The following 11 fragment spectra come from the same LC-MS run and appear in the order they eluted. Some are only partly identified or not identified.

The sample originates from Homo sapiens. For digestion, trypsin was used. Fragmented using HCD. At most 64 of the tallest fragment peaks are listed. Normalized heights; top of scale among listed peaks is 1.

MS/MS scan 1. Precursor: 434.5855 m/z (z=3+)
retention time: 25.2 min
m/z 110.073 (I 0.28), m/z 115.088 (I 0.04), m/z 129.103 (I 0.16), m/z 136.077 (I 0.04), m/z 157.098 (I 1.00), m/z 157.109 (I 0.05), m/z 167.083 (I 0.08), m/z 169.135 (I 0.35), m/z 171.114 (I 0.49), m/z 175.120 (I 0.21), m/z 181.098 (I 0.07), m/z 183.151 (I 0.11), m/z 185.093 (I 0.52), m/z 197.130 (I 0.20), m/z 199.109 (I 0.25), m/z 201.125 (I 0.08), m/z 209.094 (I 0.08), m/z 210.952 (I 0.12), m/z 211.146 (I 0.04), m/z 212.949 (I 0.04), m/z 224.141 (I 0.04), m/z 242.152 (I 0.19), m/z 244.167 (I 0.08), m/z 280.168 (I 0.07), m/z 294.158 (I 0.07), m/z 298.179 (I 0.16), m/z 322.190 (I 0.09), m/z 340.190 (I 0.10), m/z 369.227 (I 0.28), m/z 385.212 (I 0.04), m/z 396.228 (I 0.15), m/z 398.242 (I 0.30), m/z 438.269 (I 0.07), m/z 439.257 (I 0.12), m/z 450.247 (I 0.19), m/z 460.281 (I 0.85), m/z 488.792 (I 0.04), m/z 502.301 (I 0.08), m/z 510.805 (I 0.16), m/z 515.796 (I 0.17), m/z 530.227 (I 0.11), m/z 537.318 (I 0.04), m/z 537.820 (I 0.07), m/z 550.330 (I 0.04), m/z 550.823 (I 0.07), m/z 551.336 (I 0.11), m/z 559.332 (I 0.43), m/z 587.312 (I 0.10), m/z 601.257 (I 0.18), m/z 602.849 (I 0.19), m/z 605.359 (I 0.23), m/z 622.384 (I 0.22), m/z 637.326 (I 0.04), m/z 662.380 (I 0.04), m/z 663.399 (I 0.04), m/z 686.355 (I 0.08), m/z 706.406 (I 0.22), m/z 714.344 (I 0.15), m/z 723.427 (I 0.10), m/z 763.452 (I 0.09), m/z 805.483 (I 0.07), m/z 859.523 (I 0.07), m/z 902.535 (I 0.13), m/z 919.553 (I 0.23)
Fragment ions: 157.098 (a2); 157.109 (y1-H2O); 167.083 (b2-H2O); 169.135 (internal PV-CO); 171.114 (internal PT-CO); 175.120 (y1); 181.098 (internal PT-H2O); 185.093 (b2); 197.130 (internal PV); 199.109 (internal PT); 201.125 (internal VT); 280.168 (internal TPV-H2O); 298.179 (internal TPV); 369.227 (y3); 460.281 (y8²⁺); 510.805 (y9²⁺); 515.796 (b10²⁺); 550.330 (y10-H2O²⁺); 550.823 (y10-NH3²⁺); 551.336 (internal PVTPR); 559.332 (y10²⁺); 602.849 (y11²⁺); 605.359 (y5-NH3); 622.384 (y5); 706.406 (y6-NH3); 723.427 (y6); 902.535 (y8-NH3); 919.553 (y8)
Possible peptides:
- PSPTPVTPRPPR, confident, 99%

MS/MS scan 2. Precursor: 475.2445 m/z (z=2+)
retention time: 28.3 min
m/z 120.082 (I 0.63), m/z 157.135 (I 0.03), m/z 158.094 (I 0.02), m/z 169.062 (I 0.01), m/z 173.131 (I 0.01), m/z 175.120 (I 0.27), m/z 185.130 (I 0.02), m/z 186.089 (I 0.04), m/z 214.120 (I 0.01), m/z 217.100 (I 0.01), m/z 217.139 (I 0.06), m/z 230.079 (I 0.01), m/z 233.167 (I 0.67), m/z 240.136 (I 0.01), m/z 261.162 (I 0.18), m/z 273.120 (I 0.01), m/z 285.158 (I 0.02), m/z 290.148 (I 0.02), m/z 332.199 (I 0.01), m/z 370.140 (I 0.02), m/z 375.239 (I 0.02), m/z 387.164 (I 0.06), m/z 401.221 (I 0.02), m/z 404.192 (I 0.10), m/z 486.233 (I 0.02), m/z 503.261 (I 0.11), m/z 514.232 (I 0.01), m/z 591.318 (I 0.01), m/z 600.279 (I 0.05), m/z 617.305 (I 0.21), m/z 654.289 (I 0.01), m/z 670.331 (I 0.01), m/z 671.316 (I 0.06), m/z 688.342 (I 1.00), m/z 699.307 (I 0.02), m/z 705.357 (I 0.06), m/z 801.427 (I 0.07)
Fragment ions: 120.082 (imm F); 157.135 (internal LA-CO); 158.094 (y1-NH3); 175.120 (y1); 185.130 (internal LA); 186.089 (internal AN); 214.120 (internal NV); 230.079 (internal ND); 233.167 (a2); 261.162 (b2); 273.120 (y2-NH3); 285.158 (internal ANV); 290.148 (y2); 332.199 (b3); 387.164 (y3-NH3); 401.221 (y7²⁺); 404.192 (y3); 486.233 (y4-NH3); 503.261 (y4); 600.279 (y5-NH3); 617.305 (y5); 670.331 (y6-H2O); 671.316 (y6-NH3); 688.342 (y6); 801.427 (y7)
Possible peptides:
- FLANVNDR picked at isotope +1, probable, 90%

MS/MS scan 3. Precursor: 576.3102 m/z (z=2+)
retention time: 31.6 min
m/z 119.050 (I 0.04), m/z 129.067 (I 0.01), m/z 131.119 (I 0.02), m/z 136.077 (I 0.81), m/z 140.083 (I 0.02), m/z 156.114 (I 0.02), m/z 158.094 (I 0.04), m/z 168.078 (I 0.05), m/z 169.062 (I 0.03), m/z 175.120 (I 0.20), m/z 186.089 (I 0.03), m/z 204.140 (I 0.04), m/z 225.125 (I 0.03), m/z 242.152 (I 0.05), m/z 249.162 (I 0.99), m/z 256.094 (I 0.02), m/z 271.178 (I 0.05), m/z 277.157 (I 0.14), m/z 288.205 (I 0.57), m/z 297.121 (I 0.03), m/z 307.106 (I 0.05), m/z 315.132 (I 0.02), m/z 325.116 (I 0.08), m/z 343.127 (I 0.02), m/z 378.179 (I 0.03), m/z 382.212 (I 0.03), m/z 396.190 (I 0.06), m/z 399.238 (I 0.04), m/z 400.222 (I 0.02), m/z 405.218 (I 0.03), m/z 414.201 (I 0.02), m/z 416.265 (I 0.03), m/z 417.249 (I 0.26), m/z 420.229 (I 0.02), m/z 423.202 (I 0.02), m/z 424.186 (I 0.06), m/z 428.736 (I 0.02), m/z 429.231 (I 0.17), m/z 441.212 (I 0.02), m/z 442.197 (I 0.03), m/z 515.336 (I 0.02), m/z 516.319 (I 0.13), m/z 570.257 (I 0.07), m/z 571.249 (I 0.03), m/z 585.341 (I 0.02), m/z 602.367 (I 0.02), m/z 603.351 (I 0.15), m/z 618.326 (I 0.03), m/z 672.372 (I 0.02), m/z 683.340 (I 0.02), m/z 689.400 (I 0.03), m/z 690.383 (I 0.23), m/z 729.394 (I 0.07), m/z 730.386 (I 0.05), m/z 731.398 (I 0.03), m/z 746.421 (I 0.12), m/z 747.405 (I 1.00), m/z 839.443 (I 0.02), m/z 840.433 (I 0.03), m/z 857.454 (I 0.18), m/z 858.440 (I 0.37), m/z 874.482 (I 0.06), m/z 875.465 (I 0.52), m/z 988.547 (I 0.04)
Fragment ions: 136.077 (imm Y); 158.094 (y1-NH3); 175.120 (y1); 186.089 (internal QG); 242.152 (internal LQ); 249.162 (a2); 271.178 (y2-NH3); 277.157 (b2); 288.205 (y2); 399.238 (y3-H2O); 400.222 (y3-NH3); 405.218 (b3); 417.249 (y3); 429.231 (y8-H2O²⁺); 516.319 (y4); 585.341 (y5-H2O); 603.351 (y5); 672.372 (y6-H2O); 690.383 (y6); 729.394 (y7-H2O); 747.405 (y7); 857.454 (y8-H2O); 858.440 (y8-NH3); 875.465 (y8); 988.547 (y9)
Possible peptides:
- YLQGSSVQ(+0.98)LR, confident, 99%

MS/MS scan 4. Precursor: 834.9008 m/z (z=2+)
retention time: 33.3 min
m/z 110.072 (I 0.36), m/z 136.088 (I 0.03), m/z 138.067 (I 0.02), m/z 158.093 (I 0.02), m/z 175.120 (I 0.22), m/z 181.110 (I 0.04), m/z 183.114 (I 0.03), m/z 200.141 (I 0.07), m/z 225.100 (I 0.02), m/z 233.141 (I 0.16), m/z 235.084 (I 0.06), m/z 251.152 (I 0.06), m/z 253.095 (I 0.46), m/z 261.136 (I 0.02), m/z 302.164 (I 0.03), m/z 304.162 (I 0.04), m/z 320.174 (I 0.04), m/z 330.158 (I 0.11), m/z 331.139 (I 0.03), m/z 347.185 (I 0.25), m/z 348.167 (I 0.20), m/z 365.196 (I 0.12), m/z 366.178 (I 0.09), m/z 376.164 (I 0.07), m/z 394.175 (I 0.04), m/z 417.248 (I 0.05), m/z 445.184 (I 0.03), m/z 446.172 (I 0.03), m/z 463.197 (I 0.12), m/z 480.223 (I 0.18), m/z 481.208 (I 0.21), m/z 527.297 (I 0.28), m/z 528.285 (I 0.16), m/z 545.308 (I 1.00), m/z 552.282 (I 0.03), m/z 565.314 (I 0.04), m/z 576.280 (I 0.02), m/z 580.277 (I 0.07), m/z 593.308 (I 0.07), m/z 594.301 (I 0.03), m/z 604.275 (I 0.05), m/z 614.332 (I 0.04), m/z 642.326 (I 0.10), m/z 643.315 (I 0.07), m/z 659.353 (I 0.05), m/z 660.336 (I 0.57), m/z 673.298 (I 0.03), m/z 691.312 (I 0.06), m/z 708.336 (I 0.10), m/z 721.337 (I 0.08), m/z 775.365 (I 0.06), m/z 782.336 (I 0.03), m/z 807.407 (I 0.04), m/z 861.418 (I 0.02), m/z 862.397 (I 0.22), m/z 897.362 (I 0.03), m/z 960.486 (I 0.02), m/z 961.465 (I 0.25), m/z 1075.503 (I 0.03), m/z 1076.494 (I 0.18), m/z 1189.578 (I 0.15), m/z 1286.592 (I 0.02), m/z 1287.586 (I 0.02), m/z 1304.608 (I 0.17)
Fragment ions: 110.072 (imm H); 158.093 (y1-NH3); 175.120 (y1); 200.141 (a2); 225.100 (internal HD-CO); 251.152 (internal LH); 253.095 (internal HD); 304.162 (y2); 347.185 (b3-H2O); 348.167 (b3-NH3); 365.196 (b3); 366.178 (internal LHD); 417.248 (y3); 463.197 (b4-NH3); 480.223 (b4); 481.208 (internal HDLD); 527.297 (y4-H2O); 528.285 (y4-NH3); 545.308 (y4); 565.314 (a5); 576.280 (b5-NH3); 593.308 (b5); 642.326 (y5-H2O); 643.315 (y5-NH3); 660.336 (y5); 691.312 (b6-NH3); 708.336 (b6); 721.337 (y12²⁺); 775.365 (y6); 807.407 (b7); 862.397 (y7); 961.465 (y8); 1076.494 (y9); 1189.578 (y10); 1286.592 (y11-H2O); 1287.586 (y11-NH3); 1304.608 (y11)
Possible peptides:
- NLHDLDVSDN(+0.98)QLER, probable, 95%

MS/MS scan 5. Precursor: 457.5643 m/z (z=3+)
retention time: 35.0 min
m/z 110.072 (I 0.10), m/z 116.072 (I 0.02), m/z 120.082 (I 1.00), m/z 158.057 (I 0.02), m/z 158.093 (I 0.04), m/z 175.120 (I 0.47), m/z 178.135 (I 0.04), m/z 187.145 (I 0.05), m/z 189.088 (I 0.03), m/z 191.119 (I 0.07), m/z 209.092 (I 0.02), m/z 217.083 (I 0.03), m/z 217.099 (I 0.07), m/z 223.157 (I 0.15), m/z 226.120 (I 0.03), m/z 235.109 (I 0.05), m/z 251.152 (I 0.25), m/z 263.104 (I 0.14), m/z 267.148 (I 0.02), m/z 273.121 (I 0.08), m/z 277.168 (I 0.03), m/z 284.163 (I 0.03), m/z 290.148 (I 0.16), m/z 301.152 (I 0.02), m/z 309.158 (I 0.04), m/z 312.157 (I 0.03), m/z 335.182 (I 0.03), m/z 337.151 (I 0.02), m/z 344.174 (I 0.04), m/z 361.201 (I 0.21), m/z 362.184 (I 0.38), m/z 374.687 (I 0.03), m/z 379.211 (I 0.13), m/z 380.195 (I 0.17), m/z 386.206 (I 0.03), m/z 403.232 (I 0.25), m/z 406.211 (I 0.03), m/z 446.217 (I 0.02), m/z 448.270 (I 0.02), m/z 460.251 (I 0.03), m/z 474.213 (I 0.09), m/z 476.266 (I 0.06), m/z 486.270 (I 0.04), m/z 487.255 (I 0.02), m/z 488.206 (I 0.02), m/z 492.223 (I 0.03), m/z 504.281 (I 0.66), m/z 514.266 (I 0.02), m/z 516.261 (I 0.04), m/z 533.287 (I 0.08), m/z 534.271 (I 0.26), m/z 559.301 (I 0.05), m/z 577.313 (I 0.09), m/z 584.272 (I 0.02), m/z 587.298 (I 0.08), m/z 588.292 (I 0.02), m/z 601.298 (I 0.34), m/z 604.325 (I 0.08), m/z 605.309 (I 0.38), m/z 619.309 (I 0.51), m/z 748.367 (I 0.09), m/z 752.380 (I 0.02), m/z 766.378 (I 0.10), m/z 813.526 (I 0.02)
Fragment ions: 110.072 (imm H); 120.082 (imm F); 158.093 (y1-NH3); 175.120 (y1); 189.088 (internal DT-CO); 217.083 (internal DT); 223.157 (a2); 226.120 (internal PGA); 235.109 (internal FD-CO); 251.152 (b2); 263.104 (internal FD); 273.121 (y2-NH3); 290.148 (y2); 301.152 (y5-H2O²⁺); 362.184 (b3-H2O); 374.687 (y6-H2O²⁺); 380.195 (b3); 386.206 (y3-NH3); 403.232 (y3); 486.270 (y4-H2O); 487.255 (y4-NH3); 504.281 (y4); 516.261 (b5-H2O); 534.271 (b5); 577.313 (a6); 587.298 (b6-H2O); 601.298 (y5-H2O); 605.309 (b6); 619.309 (y5); 748.367 (y6-H2O); 752.380 (b7); 766.378 (y6)
Possible peptides:
- HIQ(+0.98)PGAFDTLDR, confident, 99%

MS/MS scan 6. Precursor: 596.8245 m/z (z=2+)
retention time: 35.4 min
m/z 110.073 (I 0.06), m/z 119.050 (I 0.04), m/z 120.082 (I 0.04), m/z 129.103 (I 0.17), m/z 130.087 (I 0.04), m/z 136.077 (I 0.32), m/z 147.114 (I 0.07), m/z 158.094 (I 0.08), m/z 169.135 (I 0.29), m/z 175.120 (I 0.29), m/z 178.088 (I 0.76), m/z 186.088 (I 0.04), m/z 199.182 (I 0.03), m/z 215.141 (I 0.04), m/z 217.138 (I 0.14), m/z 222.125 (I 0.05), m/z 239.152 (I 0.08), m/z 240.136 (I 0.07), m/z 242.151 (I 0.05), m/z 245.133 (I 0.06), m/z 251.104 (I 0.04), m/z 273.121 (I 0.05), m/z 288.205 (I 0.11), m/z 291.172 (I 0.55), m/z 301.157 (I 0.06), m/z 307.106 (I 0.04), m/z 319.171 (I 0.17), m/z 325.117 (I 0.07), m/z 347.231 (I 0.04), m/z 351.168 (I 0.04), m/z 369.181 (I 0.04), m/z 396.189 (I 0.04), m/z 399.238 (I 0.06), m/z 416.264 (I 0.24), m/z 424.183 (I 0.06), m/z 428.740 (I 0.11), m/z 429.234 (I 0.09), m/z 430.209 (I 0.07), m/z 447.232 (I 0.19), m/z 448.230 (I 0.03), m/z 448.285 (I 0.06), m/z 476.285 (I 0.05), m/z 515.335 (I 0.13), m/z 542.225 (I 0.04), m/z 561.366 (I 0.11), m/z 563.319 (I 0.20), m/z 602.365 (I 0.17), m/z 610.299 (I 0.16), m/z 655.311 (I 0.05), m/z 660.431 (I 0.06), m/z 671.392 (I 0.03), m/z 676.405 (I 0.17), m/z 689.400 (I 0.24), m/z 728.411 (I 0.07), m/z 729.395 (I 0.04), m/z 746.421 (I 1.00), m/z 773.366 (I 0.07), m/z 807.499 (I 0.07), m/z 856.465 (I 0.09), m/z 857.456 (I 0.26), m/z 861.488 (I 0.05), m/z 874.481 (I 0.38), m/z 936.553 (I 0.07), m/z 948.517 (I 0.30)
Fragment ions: 136.077 (imm Y); 158.094 (y1-NH3); 175.120 (y1); 178.088 (a1); 186.088 (internal QG); 242.151 (internal LQ); 273.121 (internal QGS); 288.205 (y2); 291.172 (a2); 301.157 (b2-H2O); 319.171 (b2); 399.238 (y3-NH3); 416.264 (y3); 428.740 (y8-H2O²⁺); 429.234 (y8-NH3²⁺); 515.335 (y4); 602.365 (y5); 671.392 (y6-H2O); 689.400 (y6); 728.411 (y7-H2O); 729.395 (y7-NH3); 746.421 (y7); 856.465 (y8-H2O); 857.456 (y8-NH3); 874.481 (y8)
Possible peptides:
- (+42.01)-YLQGSSVQLR, confident, 99%

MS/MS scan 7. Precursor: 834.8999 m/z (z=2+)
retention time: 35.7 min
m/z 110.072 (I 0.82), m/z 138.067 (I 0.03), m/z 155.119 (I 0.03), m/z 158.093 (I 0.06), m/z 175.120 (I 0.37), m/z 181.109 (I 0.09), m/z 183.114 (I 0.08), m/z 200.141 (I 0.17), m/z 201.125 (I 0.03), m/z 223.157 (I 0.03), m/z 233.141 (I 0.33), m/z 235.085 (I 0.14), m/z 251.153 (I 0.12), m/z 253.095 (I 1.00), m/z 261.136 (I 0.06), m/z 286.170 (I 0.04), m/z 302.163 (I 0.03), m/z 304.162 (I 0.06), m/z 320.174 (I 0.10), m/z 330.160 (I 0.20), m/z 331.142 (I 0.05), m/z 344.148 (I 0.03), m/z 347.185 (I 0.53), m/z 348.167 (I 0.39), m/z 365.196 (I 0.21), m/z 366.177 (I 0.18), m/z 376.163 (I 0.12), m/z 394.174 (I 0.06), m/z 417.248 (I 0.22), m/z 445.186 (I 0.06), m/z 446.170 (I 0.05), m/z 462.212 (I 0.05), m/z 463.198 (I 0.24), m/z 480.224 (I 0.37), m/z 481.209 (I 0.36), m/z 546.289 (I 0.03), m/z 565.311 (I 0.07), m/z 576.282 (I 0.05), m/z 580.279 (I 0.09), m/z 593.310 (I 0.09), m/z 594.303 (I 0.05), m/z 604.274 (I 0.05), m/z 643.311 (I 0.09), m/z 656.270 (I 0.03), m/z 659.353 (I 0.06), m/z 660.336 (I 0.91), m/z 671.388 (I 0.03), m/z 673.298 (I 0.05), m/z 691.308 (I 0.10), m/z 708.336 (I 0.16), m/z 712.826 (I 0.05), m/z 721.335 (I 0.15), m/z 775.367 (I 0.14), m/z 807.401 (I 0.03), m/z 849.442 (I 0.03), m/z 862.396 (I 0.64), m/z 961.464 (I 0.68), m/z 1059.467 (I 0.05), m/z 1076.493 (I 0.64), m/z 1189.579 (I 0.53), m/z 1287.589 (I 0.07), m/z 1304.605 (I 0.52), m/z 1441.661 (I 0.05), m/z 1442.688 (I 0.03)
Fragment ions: 110.072 (imm H); 158.093 (y1-NH3); 175.120 (y1); 200.141 (a2); 223.157 (internal LH-CO); 251.153 (internal LH); 253.095 (internal HD); 304.162 (y2); 344.148 (internal DLD); 347.185 (b3-H2O); 348.167 (b3-NH3); 365.196 (b3); 366.177 (internal LHD); 417.248 (y3); 462.212 (b4-H2O); 463.198 (b4-NH3); 480.224 (b4); 481.209 (internal HDLD); 546.289 (y4); 565.311 (a5); 576.282 (b5-NH3); 593.310 (b5); 643.311 (y5-NH3); 660.336 (y5); 691.308 (b6-NH3); 708.336 (b6); 712.826 (y12-NH3²⁺); 721.335 (y12²⁺); 775.367 (y6); 807.401 (b7); 862.396 (y7); 961.464 (y8); 1059.467 (y9-NH3); 1076.493 (y9); 1189.579 (y10); 1287.589 (y11-NH3); 1304.605 (y11); 1441.661 (y12)
Possible peptides:
- NLHDLDVSDNQ(+0.98)LER, probable, 95%

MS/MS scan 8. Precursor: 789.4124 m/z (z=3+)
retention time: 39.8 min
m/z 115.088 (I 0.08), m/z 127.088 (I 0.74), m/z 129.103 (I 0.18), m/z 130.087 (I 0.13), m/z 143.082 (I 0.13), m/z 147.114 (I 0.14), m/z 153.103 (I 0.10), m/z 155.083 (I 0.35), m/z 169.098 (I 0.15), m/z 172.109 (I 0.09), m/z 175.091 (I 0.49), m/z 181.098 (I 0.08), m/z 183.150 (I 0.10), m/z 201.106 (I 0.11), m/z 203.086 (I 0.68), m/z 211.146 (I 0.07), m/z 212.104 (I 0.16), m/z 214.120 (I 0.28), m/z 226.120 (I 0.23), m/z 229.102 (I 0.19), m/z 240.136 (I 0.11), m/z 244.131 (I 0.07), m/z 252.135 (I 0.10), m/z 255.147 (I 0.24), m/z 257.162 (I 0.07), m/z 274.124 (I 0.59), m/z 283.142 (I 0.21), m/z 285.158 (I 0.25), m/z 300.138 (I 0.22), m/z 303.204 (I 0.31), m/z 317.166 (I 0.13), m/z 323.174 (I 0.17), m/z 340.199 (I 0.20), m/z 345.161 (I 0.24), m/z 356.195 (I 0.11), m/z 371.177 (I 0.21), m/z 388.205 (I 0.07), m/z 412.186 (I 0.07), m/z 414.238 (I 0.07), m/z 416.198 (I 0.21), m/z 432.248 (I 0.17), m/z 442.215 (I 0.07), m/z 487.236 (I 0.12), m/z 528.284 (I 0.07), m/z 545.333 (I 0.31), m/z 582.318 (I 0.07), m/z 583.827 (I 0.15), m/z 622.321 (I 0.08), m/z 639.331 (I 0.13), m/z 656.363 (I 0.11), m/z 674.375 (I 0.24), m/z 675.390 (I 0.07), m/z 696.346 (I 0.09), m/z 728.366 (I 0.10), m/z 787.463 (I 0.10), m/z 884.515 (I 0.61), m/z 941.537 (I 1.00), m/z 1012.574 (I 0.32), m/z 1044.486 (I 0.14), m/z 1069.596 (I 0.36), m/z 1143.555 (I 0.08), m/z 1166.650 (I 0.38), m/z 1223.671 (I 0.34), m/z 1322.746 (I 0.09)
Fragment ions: 115.088 (internal AA-CO); 127.088 (internal GP-CO); 129.103 (y1-H2O); 130.087 (y1-NH3); 143.082 (internal AA); 147.114 (y1); 155.083 (internal GP); 175.091 (a2); 183.150 (internal PL-CO); 203.086 (b2); 211.146 (internal PL); 212.104 (internal GPG); 214.120 (internal AAA); 226.120 (internal PGA); 244.131 (internal DK); 274.124 (b3); 283.142 (internal GPGA); 285.158 (internal AAAA); 303.204 (y3); 317.166 (a4); 345.161 (b4); 388.205 (a5); 414.238 (y4-H2O); 416.198 (b5); 432.248 (y4); 487.236 (b6); 545.333 (y5); 582.318 (internal PLELE); 583.827 (y12²⁺); 656.363 (y6-H2O); 674.375 (y6); 787.463 (y7); 884.515 (y8); 941.537 (y9); 1012.574 (y10); 1044.486 (b11); 1069.596 (y11); 1143.555 (b12); 1166.650 (y12); 1223.671 (y13); 1322.746 (y14)
Possible peptides:
- AMAAAAQDKGQ(+0.98)VGPGAGPLELEGVK, possible, 50%
- AMAAAAQ(+0.98)DKGQVGPGAGPLELEGVK, possible, 45%

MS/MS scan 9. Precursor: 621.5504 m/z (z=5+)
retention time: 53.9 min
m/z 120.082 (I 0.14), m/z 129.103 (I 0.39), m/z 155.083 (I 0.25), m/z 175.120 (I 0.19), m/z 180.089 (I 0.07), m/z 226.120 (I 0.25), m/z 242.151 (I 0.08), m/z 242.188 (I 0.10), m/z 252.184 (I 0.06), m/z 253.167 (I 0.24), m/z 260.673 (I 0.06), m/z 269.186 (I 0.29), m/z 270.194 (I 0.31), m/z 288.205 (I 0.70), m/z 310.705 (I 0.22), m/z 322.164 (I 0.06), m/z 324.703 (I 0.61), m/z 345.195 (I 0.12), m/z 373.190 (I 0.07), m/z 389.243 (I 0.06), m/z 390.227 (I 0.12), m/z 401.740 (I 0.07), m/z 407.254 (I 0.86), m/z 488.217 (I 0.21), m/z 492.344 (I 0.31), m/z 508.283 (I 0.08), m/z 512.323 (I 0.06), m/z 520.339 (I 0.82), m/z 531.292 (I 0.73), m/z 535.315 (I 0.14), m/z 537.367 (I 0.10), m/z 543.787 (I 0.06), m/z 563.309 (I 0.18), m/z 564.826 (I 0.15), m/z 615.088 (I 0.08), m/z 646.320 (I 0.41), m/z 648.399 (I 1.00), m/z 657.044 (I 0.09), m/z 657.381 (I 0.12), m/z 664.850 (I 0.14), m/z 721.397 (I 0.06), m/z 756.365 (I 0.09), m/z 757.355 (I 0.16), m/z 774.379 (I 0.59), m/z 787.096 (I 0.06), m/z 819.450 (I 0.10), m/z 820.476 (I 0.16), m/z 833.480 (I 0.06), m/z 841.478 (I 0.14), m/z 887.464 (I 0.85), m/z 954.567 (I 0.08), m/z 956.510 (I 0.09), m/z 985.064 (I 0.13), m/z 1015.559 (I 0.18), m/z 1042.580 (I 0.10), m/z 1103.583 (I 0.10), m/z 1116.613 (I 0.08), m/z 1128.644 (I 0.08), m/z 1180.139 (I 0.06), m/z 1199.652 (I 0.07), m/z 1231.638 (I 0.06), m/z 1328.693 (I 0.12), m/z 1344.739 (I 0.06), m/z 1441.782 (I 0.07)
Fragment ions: 120.082 (imm F); 155.083 (internal PG); 175.120 (y1); 226.120 (internal QP); 242.151 (internal IQ); 242.188 (internal LK); 252.184 (b2-H2O); 253.167 (b2-NH3); 260.673 (b4²⁺); 270.194 (b2); 288.205 (y2); 324.703 (b5²⁺); 373.190 (internal PGAF); 389.243 (b3-H2O); 390.227 (b3-NH3); 401.740 (b7²⁺); 407.254 (b3); 488.217 (internal PGAFD); 492.344 (a4); 508.283 (y8²⁺); 512.323 (internal RLLE); 520.339 (b4); 531.292 (y4); 535.315 (internal RHIQ); 564.826 (y9²⁺); 646.320 (y5); 648.399 (b5); 657.044 (y16³⁺); 657.381 (y16³⁺ iso1); 756.365 (y6-H2O); 757.355 (y6-NH3); 774.379 (y6); 787.096 (y20³⁺); 819.450 (y21³⁺); 820.476 (y13²⁺); 887.464 (y7); 985.064 (y16²⁺); 1015.559 (y8); 1042.580 (y17²⁺); 1128.644 (y9); 1180.139 (y20²⁺)
Possible peptides:
- IRHIQPGAFDTLDRLLELKLQDNELR, confident, 99%

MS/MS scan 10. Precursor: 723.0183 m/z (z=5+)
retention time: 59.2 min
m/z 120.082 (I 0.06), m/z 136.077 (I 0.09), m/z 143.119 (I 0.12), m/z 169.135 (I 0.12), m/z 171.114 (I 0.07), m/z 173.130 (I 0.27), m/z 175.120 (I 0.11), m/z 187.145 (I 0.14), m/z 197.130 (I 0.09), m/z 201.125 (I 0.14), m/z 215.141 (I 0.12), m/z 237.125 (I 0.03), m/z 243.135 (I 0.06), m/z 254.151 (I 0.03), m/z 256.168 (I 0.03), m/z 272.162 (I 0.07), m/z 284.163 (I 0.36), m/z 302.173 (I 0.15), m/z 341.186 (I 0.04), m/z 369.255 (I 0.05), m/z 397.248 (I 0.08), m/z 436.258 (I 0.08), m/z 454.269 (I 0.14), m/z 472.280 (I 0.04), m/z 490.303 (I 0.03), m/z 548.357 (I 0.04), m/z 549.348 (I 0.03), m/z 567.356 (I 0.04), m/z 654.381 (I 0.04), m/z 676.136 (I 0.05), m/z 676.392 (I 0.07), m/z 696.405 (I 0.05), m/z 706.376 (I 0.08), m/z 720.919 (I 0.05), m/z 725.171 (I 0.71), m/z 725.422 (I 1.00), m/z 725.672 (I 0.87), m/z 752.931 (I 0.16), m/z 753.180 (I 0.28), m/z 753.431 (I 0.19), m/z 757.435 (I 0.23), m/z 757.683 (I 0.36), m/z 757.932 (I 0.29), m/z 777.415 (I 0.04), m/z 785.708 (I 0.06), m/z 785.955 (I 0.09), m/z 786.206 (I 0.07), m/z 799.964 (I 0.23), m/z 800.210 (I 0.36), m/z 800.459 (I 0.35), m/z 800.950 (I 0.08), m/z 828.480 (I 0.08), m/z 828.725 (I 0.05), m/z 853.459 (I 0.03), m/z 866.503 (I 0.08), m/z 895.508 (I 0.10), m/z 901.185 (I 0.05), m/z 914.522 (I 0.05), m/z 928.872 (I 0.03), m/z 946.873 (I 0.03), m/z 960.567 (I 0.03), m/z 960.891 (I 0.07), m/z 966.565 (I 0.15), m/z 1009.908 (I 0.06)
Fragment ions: 136.077 (imm Y); 173.130 (a2); 175.120 (y1); 201.125 (b2); 284.163 (b3-H2O); 302.173 (b3); 397.248 (b4-H2O); 454.269 (b5-H2O); 472.280 (b5); 567.356 (b6-H2O); 654.381 (y17³⁺); 696.405 (b7-H2O); 901.185 (y24³⁺); 966.565 (y26³⁺)
Possible peptides:
- SLTLGIEPVSPTSLRVGLQRYLQGSSVQLRSLR, possible, 60%
- other, possible, 40%

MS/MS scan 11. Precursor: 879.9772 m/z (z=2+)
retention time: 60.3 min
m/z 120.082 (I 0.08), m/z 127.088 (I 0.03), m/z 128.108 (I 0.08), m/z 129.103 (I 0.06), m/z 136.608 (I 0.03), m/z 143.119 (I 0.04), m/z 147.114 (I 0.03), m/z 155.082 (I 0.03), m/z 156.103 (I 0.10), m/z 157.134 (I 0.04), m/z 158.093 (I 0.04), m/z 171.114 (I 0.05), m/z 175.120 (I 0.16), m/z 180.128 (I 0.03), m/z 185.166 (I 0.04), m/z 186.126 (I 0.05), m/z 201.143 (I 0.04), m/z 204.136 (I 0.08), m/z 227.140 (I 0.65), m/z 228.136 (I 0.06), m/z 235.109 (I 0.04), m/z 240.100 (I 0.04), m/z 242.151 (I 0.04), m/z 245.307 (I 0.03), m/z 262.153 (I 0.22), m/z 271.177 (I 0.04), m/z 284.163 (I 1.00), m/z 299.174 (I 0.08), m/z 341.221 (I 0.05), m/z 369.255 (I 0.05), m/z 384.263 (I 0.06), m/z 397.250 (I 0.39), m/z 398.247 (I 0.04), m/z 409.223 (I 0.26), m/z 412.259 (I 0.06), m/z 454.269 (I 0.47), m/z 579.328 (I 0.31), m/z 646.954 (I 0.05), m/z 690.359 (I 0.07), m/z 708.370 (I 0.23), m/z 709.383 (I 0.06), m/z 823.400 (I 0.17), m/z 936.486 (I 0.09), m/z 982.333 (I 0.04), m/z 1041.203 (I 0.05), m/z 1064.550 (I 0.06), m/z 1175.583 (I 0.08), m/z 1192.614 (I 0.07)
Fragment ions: 120.082 (imm F); 128.108 (a1); 143.119 (internal GL-CO); 156.103 (b1); 158.093 (y1-NH3); 171.114 (internal GL); 175.120 (y1); 227.140 (b2); 228.136 (internal GLG); 235.109 (internal FS); 242.151 (internal LQ); 262.153 (y2); 284.163 (b3); 299.174 (internal GLQ); 341.221 (internal GLGL); 369.255 (a4); 397.250 (b4); 409.223 (y3); 412.259 (internal LGLQ); 454.269 (b5); 579.328 (y5); 690.359 (y6-H2O); 708.370 (y6); 823.400 (y7); 936.486 (y8); 1064.550 (y9); 1175.583 (y10-NH3); 1192.614 (y10)
Possible peptides:
- (+42.01)-LAGLGLQQLDEGLFSR, confident, 99%